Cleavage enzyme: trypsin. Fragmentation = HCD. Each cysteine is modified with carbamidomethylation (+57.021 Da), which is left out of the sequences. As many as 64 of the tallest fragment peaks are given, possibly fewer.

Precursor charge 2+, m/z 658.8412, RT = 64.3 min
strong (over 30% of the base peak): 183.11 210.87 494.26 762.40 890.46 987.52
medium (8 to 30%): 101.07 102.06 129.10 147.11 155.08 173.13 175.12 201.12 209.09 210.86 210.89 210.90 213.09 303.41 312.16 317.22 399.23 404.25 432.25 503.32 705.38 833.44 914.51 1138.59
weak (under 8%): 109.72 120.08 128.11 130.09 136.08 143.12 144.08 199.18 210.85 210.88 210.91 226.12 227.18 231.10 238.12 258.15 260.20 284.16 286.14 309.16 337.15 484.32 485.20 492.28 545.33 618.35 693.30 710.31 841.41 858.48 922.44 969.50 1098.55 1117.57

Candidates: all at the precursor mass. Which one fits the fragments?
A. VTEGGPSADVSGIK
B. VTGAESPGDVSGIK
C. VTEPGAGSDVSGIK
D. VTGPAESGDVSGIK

Candidate C: VTEPGAGSDVSGIK. Matched b and y fragment ions: 9 for A, 8 for B, 13 for C and 9 for D.

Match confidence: confident, 99%
Peaks accounted for: 987.52 = y11; 183.11 = b2-18; 494.26 = y11^2+; 890.46 = y10; 762.40 = y8; 312.16 = b3-18; 317.22 = y3; 201.12 = b2; 147.11 = y1; 833.44 = y9; 173.13 = a2; 102.06 = imm E; 129.10 = y1-18; 503.32 = y5; 155.08 = internal PG; 404.25 = y4; 705.38 = y7; 213.09 = internal TE-18; 1098.55 = y12-18; 260.20 = y2; 618.35 = y6; 226.12 = internal PGA; 130.09 = y1-17; 231.10 = internal TE; 485.20 = internal PGAGSD; 969.50 = y11-18; 258.15 = internal SGI